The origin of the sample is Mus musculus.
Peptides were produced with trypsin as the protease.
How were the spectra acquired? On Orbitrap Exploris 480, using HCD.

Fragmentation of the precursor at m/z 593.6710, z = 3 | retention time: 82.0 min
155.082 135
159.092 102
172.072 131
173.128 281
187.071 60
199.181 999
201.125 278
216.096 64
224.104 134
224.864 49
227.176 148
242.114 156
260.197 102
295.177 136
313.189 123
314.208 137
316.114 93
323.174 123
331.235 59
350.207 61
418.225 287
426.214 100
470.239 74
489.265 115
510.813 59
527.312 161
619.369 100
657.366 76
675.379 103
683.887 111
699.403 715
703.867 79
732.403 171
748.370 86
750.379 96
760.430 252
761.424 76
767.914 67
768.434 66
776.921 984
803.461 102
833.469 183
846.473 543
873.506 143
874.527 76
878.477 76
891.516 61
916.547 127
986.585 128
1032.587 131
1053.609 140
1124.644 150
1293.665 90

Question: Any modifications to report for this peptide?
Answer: No, none to report.

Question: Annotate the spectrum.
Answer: y2 260.197 | y3 331.235 | y7 803.461 | y8 916.547 | y9 1053.609 | y9 2+ 527.312 | y10 1124.644 | y11 2+ 619.369 | y12 2+ 683.887 | y14 2+ 776.921 | y15 2+ 833.469 | b2 227.176 | y3-NH3 314.208 | y4-NH3 2+ 201.125 | y6-H2O 657.366 | y14-H2O 2+ 767.914 | a2 199.181 | int GE 187.071 | int GEE 316.114

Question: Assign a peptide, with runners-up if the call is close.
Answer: LIGEELAHLKEQSALK
Probability: 0.99

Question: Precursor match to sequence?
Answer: m/z calculated: 593.6719. Resulting error: -1.5 ppm.

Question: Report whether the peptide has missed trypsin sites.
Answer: 1 missed, following K10.

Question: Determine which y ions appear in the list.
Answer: y2, y3, y7, y8, y9, y10, y11, y12, y14 and y15.